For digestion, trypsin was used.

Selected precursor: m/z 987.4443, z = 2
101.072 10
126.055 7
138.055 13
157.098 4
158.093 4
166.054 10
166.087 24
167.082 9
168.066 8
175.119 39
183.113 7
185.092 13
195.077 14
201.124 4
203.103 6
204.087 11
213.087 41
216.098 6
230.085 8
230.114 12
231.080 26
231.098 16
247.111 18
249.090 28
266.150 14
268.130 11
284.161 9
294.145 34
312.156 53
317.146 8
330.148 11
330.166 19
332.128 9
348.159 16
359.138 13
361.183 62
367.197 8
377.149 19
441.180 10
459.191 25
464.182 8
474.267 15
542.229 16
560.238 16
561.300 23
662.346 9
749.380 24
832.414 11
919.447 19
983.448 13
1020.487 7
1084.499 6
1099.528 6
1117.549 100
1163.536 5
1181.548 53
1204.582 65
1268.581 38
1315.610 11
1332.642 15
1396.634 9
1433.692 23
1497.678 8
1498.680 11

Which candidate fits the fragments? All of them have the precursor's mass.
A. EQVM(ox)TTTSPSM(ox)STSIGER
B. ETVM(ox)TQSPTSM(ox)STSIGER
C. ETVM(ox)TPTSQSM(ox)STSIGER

Answer B: ETVM(ox)TQSPTSM(ox)STSIGER.

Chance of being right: 99%
Peak assignments: 175.119 is y1 | 361.183 is y3 | 474.267 is y4 | 561.300 is y5 | 662.346 is y6 | 749.380 is y7 | 983.448 is y9 | 1084.499 is y10 | 1181.548 is y11 | 1268.581 is y12 | 1396.634 is y13 | 1497.678 is y14 | 231.098 is b2 | 330.166 is b3 | 158.093 is y1-NH3 | 832.414 is y8-CH4SO | 919.447 is y9-CH4SO | 1117.549 is y11-CH4SO | 1163.536 is y11-H2O | 1204.582 is y12-CH4SO | 1332.642 is y13-CH4SO | 1433.692 is y14-CH4SO | 213.087 is b2-H2O | 312.156 is b3-H2O | 459.191 is b4-H2O | 560.238 is b5-H2O | 203.103 is a2 | 157.098 is internal SP-CO | 167.082 is internal SP-H2O | 183.113 is internal TV-H2O | 185.092 is internal SP | 201.124 is internal TV | 216.098 is internal QS | 230.114 is internal TQ | 231.080 is internal M(ox)T-H2O | 247.111 is internal VM(ox) | 249.090 is internal M(ox)T | 317.146 is internal TQS | 330.148 is internal TVM(ox)-H2O | 348.159 is internal TVM(ox) | 359.138 is internal M(ox)TQ-H2O | 377.149 is internal M(ox)TQ | 464.182 is internal M(ox)TQS | 101.072 is Imm-Q | 1498.680 is y14 isotope